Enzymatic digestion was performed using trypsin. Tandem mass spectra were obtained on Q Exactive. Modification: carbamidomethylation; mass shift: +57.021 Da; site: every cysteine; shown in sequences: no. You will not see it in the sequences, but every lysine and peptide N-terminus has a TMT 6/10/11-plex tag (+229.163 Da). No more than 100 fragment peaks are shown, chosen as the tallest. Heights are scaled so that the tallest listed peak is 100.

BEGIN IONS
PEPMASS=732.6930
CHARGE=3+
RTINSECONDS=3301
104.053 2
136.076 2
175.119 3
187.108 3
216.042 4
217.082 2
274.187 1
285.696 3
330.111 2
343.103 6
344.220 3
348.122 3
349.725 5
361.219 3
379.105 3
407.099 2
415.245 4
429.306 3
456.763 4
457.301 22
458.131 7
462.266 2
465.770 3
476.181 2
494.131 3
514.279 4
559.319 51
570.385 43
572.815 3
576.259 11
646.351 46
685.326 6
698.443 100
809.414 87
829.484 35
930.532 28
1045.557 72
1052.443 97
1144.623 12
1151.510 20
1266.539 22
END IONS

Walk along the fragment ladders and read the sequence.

The 3+ precursor ion, m/z 732.6930, has neutral mass 2195.057 Da.

y series read C-terminus first; origin at water plus a proton (19.018):
y1 175.119: +156.101 = R
y2 274.187: +99.068 = V
y3 361.219: +87.032 = S
y4 462.266: +101.047 = T
y5 559.319: +97.053 = P
y6 646.351: +87.032 = S
y7 809.414: +163.063 = Y
y8 1052.443: +243.029 = Y(+79.97)
y9 1151.510: +99.067 = V
y10 1266.539: +115.029 = D
Interval from the last y ion to the full peptide (MH+): 929.53 = an unresolved gap

b series read N-terminus first; origin at a proton (1.007):
b2 457.301: +456.294 = a gap that may be A + R, or L/I + N, or Q + V, after taking off the terminal +229.16 (this step gives no order)
b3 570.385: +113.084 = L/I
b4 698.443: +128.058 = Q
b5 829.484: +131.041 = M
b6 930.532: +101.048 = T
b7 1045.557: +115.025 = D
b8 1144.623: +99.066 = V

That gives {456.294}LQMTDVY(ph)YSPTSVR; these steps do not settle the rest. I and L are not distinguished.

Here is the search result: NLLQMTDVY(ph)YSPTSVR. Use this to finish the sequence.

456.294 Da is (tmt)-NL, whose residues add up to 456.290.
Peptide mass: 2195.054 Da (calculated).

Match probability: 0.98
Fragment annotation:
175.12  y1+
274.19  y2+
361.22  y3+
462.27  y4+
559.32  y5+
646.35  y6+
809.41  y7+
1052.44  y8+
1151.51  y9+
576.26  y9++
1266.54  y10+
457.30  b2+
570.39  b3+
698.44  b4+
829.48  b5+
930.53  b6+
1045.56  b7+
1144.62  b8+
429.31  a2+
187.11  int. SV
217.08  int. TD
330.11  int. MTD-H2O
343.10  int. VY(ph)
348.12  int. MTD
379.11  int. Y(ph)Y-CO
407.10  int. Y(ph)Y
458.13  int. DVY(ph)
476.18  int. QMTD
494.13  int. Y(ph)YS
104.05  imm. M
136.08  imm. Y
216.04  imm. Y(ph)